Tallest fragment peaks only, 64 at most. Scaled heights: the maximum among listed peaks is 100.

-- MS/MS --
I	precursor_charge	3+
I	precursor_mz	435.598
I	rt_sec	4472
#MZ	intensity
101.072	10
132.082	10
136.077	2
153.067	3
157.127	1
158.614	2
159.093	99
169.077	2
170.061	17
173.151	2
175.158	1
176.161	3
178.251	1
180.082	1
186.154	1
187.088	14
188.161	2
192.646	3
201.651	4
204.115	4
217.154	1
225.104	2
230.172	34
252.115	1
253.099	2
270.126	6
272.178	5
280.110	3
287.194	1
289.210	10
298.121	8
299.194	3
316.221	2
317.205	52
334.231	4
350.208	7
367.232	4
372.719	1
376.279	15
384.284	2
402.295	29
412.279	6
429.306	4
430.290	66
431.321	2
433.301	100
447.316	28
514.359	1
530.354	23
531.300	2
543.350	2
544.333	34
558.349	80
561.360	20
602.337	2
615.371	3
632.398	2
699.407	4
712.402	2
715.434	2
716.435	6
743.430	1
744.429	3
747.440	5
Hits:
1) [TMT6plex]-SIQWQGK[TMT6plex], probability 0.99
PTMs: a TMT 6/10/11-plex tag on the N-terminus and a TMT 6/10/11-plex tag on K7
Intensity explained: 76%
Backbone bonds with an ion: 6 of 6
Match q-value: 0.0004
Taxon: Desulfitobacterium hafniense
Precursor neutral mass: 1303.772 Da
Residues whose order the peaks leave open: none
Annotation:
y_2+	433.301
imm W	159.093
b_3+	558.349
b_2+	430.290
b_1+	317.205
y_3-NH3+	544.333
whole tag	230.172
a_2+	402.295
a_3+	530.354
y_3+	561.360
y_1+	376.279
imm Q	101.072
a_1+	289.210
b_2-H2O+	412.279
a_4+	716.435
y_4+	747.440
b_4+	744.429
y_3-H2O+	543.350
y_2++	217.154

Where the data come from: Biological source: Desulfitobacterium hafniense DCB-2. Recorded for this sample: strain: DCB-2; material: cells; extract: OFF-Gel peptide fraction; fraction: 12. The protease here was trypsin. Mass spectrometer: Orbitrap Fusion Lumos. Fragmentation method: HCD.